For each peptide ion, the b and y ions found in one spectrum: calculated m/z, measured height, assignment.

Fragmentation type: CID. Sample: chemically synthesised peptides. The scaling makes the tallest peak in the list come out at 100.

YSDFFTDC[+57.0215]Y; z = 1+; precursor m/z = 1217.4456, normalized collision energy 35
* 342.112|3 y2+
* 366.130|5 b3+
* 457.139|5 y3+
* 513.198|11 b4+
* 558.186|23 y4+
* 660.266|39 b5+
* 705.255|53 y5+
* 761.314|20 b6+
* 852.323|25 y6+
* 876.341|79 b7+
* 967.350|8 y7+
* 1036.372|100 b8+
* 1054.382|5 y8+

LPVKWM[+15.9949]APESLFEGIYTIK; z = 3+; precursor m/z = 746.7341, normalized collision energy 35
* 211.144|1 b2+
* 260.197|2 y2+
* 310.213|4 b3+
* 319.200|1 y5++
* 361.245|9 y3+
* 386.215|1 b6++
* 412.232|2 y7++
* 421.733|4 b7++
* 438.307|5 b4+
* 470.260|3 b8++
* 485.766|9 y8++
* 524.308|19 y4+
* 534.781|11 b9++
* 542.308|3 y9++
* 578.297|18 b10++
* 585.824|6 y10++
* 624.387|6 b5+
* 634.839|39 b11++
* 637.392|13 y5+
* 650.345|6 y11++
* 694.413|89 y6+
* 698.872|62 y12++
* 734.390|28 y13++
* 771.422|11 b6+
* 772.895|42 b13++
* 801.405|12 b14++
* 823.456|70 y7+
* 842.459|35 b7+
* 857.947|22 b15++
* 900.948|8 y15++
* 964.995|7 y16++
* 970.524|100 y8+
* 990.003|10 b17++
* 1046.545|12 b18++
* 1063.056|17 y18++
* 1068.555|9 b9+
* 1083.609|11 y9+
* 1155.587|5 b10+
* 1170.641|13 y10+
* 1268.671|7 b11+
* 1396.736|3 y12+
* 1415.739|1 b12+
* 1467.773|1 y13+
* 1601.803|1 b14+
* 1714.887|1 b15+

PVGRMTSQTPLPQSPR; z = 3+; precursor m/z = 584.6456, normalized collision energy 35
* 175.119|1 y1+
* 180.106|1 y3++
* 197.128|3 b2+
* 205.629|1 b4++
* 244.135|1 y4++
* 254.150|1 b3+
* 271.149|1 b5++
* 272.172|6 y2+
* 292.661|28 y5++
* 321.673|1 b6++
* 349.203|2 y6++
* 359.204|7 y3+
* 365.189|2 b7++
* 397.730|32 y7++
* 410.251|3 b4+
* 429.219|16 b8++
* 448.253|10 y8++
* 479.742|62 b9++
* 487.262|7 y4+
* 512.283|2 y9++
* 528.269|17 b10++
* 541.292|3 b5+
* 584.315|3 y5+
* 606.323|1 y11++
* 633.337|2 b12++
* 642.339|5 b6+
* 671.843|1 y12++
* 697.366|13 b13++
* 697.399|13 y6+
* 729.371|4 b7+
* 740.882|2 b14++
* 749.893|1 y13++
* 778.404|33 y14++
* 789.409|1 b15++
* 794.452|100 y7+
* 827.938|6 y15++
* 857.430|14 b8+
* 895.500|9 y8+
* 958.477|33 b9+
* 1023.558|1 y9+
* 1055.530|1 b10+
* 1110.590|1 y10+
* 1168.614|6 b11+
* 1342.678|1 y12+

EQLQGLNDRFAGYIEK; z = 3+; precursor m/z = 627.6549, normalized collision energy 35
* 195.123|1 y3++
* 258.108|2 b2+
* 276.155|1 y2+
* 305.166|1 y5++
* 371.193|2 b3+
* 389.239|1 y3+
* 414.219|1 y7++
* 492.269|2 y8++
* 499.251|1 b4+
* 527.767|1 b9++
* 549.783|8 y9++
* 552.303|2 y4+
* 556.273|2 b5+
* 601.302|2 b10++
* 606.804|18 y10++
* 609.324|15 y5+
* 663.346|8 y11++
* 665.331|1 b12++
* 669.357|1 b6+
* 680.361|5 y6+
* 691.857|100 y12++
* 746.863|1 b13++
* 755.886|35 y13++
* 803.405|1 b14++
* 812.428|21 y14++
* 827.430|4 y7+
* 867.926|2 b15++
* 898.427|1 b8+
* 983.531|1 y8+
* 1054.528|1 b9+
* 1098.558|1 y9+
* 1201.596|1 b10+
* 1212.601|1 y10+

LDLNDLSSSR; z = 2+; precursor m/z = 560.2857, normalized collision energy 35
* 175.119|2 y1+
* 229.118|21 b2+
* 262.151|7 y2+
* 275.153|1 y5++
* 342.202|11 b3+
* 349.183|35 y3+
* 436.215|100 y4+
* 446.230|48 y8++
* 456.245|14 b4+
* 503.744|3 y9++
* 549.299|45 y5+
* 571.272|18 b5+
* 664.326|55 y6+
* 684.356|24 b6+
* 771.388|7 b7+
* 778.369|77 y7+
* 858.420|2 b8+
* 891.453|68 y8+
* 945.452|1 b9+
* 1006.480|14 y9+

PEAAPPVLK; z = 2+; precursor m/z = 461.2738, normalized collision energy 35
* 147.113|3 y1+
* 227.103|32 b2+
* 260.197|6 y2+
* 277.189|4 y5++
* 298.140|15 b3+
* 348.226|1 y7++
* 359.265|7 y3+
* 369.177|20 b4+
* 412.747|1 y8++
* 456.318|2 y4+
* 466.230|1 b5+
* 553.371|48 y5+
* 563.282|2 b6+
* 624.408|19 y6+
* 662.351|28 b7+
* 695.445|100 y7+
* 775.435|10 b8+
* 824.488|16 y8+

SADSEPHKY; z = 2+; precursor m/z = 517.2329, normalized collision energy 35
* 159.076|17 b2+
* 182.081|8 y1+
* 272.648|1 y4++
* 274.103|28 b3+
* 310.176|66 y2+
* 337.169|1 y5++
* 361.135|9 b4+
* 362.648|1 b7++
* 380.685|15 y6++
* 426.696|21 b8++
* 438.198|98 y7++
* 447.235|12 y3+
* 473.717|24 y8++
* 490.178|26 b5+
* 544.288|100 y4+
* 587.231|2 b6+
* 673.330|12 y5+
* 724.290|54 b7+
* 760.362|48 y6+
* 852.385|21 b8+
* 875.389|68 y7+
* 946.427|1 y8+

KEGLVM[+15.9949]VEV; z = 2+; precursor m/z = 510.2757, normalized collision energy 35
* 247.129|17 y2+
* 258.145|5 b2+
* 264.163|1 b5++
* 315.166|1 b3+
* 337.681|7 b6++
* 346.197|13 y3+
* 387.215|13 b7++
* 428.250|26 b4+
* 451.736|100 b8++
* 493.233|40 y4+
* 527.319|39 b5+
* 592.301|11 y5+
* 674.354|37 b6+
* 705.385|1 y6+
* 762.407|4 y7+
* 773.423|68 b7+
* 891.449|1 y8+
* 902.465|66 b8+

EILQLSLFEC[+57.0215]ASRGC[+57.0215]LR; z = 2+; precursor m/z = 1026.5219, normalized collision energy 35
* 288.203|1 y2+
* 356.218|3 b3+
* 448.234|3 y3+
* 484.277|6 b4+
* 490.232|6 y8++
* 505.255|23 y4+
* 554.753|1 y9++
* 597.361|6 b5+
* 628.287|5 y10++
* 661.356|1 y5+
* 684.393|6 b6+
* 684.829|6 y11++
* 728.345|5 y12++
* 748.388|3 y6+
* 784.887|13 y13++
* 797.477|6 b7+
* 819.425|8 y7+
* 848.917|9 y14++
* 905.459|11 y15++
* 939.466|8 b16++
* 944.545|7 b8+
* 962.001|100 y16++
* 979.456|24 y8+
* 1073.588|7 b9+
* 1108.499|5 y9+
* 1233.618|2 b10+
* 1255.567|8 y10+
* 1304.656|3 b11+
* 1368.651|1 y11+
* 1391.688|2 b12+
* 1455.683|2 y12+
* 1547.789|14 b13+
* 1568.767|1 y13+
* 1604.810|2 b14+
* 1764.841|2 b15+
* 1809.910|2 y15+
* 1877.925|11 b16+

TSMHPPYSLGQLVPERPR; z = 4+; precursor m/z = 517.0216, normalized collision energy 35
* 175.119|2 y1+
* 186.443|4 y4+++
* 189.087|9 b2+
* 214.640|2 y3++
* 229.097|1 b4++
* 251.817|2 y6+++
* 272.172|3 y2+
* 279.161|1 y4++
* 289.512|1 y7+++
* 320.127|1 b3+
* 326.150|6 b6++
* 327.688|15 y5++
* 332.198|3 y8+++
* 351.205|9 y9+++
* 377.222|20 y6++
* 388.900|23 y10+++
* 407.681|5 b7++
* 417.910|10 y11+++
* 428.273|5 y3+
* 433.764|46 y7++
* 451.197|6 b8++
* 457.186|12 b4+
* 472.265|2 y12+++
* 497.793|73 y8++
* 526.304|100 y9++
* 536.250|5 b10++
* 536.967|68 y14+++
* 554.239|3 b5+
* 557.315|3 y4+
* 582.846|49 y10++
* 598.638|2 b16+++
* 600.279|10 b11++
* 630.989|1 b17+++
* 651.292|2 b6+
* 654.368|12 y5+
* 655.344|83 y17+++
* 656.821|14 b12++
* 706.356|1 b13++
* 707.894|5 y12++
* 753.437|2 y6+
* 756.420|2 y13++
* 804.946|41 y14++
* 814.355|6 b7+
* 819.403|2 b15++
* 866.521|2 y7+
* 873.476|1 y15++
* 897.454|1 b16++
* 901.387|11 b8+
* 945.980|1 b17++
* 982.512|1 y17++
* 1014.471|5 b9+
* 1071.493|1 b10+
* 1164.685|1 y10+
* 1199.551|1 b11+
* 1251.717|1 y11+
* 1312.635|1 b12+